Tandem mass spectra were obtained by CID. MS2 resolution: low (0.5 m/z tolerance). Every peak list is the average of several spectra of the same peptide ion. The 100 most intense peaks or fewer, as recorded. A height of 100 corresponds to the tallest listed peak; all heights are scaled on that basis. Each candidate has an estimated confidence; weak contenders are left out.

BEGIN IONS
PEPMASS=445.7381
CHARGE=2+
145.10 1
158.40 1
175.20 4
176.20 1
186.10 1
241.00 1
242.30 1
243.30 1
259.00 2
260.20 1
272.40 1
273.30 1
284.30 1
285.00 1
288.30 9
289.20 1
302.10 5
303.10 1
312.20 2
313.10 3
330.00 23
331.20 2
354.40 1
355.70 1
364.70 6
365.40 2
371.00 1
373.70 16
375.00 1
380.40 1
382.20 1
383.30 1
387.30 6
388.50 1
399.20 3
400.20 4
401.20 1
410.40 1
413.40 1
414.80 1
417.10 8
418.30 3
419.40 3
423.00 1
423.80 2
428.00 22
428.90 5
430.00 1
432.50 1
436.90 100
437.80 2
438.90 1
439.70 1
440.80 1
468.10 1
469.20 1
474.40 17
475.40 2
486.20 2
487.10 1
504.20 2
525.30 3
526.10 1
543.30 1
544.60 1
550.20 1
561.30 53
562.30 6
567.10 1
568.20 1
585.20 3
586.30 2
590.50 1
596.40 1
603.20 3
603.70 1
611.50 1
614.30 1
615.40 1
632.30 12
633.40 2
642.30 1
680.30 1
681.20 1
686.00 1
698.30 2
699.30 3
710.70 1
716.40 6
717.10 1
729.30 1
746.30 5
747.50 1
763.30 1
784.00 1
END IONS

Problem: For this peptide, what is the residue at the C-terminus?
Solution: R, arginine.

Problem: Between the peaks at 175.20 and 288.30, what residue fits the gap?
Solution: Gap: 113.10 | Match: leucine or isoleucine (L/I) | Residue mass: 113.08

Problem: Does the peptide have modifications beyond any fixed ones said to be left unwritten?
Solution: No reportable modification.

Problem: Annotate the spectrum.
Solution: 175.20: y1 +R, 288.30: y2 +I, 387.30: y3 +V, 474.40: y4 +S, 561.30: y5 +S, 632.30: y6 +A, 746.30: y7 +N, 373.70: y7²⁺, 330.00: b4, 417.10: b5 +S, 504.20: b6 +S, 603.20: b7 +V, 716.40: b8 +I, 312.20: b4-H2O, 313.10: b4-NH3, 399.20: b5-H2O, 400.20: b5-NH3, 486.20: b6-H2O, 585.20: b7-H2O, 698.30: b8-H2O, 699.30: b8-NH3, 436.90: p-H2O²⁺, 401.20: b5-NH3 iso1, 418.30: b5 iso1, 475.40: y4 iso1, 562.30: y5 iso1, 633.40: y6 iso1

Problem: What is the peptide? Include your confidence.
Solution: GSNASSVIR, probability 0.99

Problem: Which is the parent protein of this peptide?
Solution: Universal stress protein UP12 (uspG, P39177), residues 124 to 132.